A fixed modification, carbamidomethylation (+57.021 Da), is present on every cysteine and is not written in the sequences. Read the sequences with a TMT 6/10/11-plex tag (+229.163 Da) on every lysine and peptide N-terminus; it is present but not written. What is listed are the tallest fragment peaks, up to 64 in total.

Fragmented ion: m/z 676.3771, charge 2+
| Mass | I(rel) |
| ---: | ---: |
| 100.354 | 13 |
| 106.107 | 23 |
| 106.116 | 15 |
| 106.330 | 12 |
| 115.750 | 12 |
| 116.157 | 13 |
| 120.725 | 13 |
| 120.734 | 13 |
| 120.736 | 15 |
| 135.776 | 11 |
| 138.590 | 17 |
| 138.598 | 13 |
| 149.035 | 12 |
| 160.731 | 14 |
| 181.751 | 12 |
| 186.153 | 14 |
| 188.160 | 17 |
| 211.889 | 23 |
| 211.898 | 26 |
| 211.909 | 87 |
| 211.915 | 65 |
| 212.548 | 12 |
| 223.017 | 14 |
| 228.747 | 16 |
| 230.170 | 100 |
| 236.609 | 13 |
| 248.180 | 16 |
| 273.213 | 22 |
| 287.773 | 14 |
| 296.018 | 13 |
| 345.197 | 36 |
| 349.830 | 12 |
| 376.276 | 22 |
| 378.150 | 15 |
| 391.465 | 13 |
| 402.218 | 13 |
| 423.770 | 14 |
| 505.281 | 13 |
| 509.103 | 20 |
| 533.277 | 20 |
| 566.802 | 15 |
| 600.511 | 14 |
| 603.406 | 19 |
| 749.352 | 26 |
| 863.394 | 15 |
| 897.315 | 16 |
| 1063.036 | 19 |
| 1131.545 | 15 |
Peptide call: DTSTDNLK (prob. 0.95)
Mods: only the fixed ones; Chemical formula: C51[13C]8H100N12[15N]2O21; Calculated monoisotopic mass: 1350.7397 Da; Precursor error: -0.0 ppm; Explained intensity: 26%; Cleavages seen: 5 of 7; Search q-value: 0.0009; Organism: Drosophila melanogaster; Precursor neutral mass: 1350.740 Da
Fragment annotation:
376.276: y1
603.406: y3
345.197: b1
533.277: b3
749.352: b5
863.394: b6
505.281: a3
230.170: intact tag

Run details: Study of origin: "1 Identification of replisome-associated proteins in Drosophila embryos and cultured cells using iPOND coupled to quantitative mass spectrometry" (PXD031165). Sample source (organism): Drosophila melanogaster. Recorded for this sample: material: whole embryos; time: 3-5 h after egg laying (post-MZT); extract: iPOND streptavidin pull-down of EdU-labelled nascent chromatin; multiplexed conditions: EdU pulse and thymidine chase replicates. Protease: trypsin. Fragmentation method: HCD.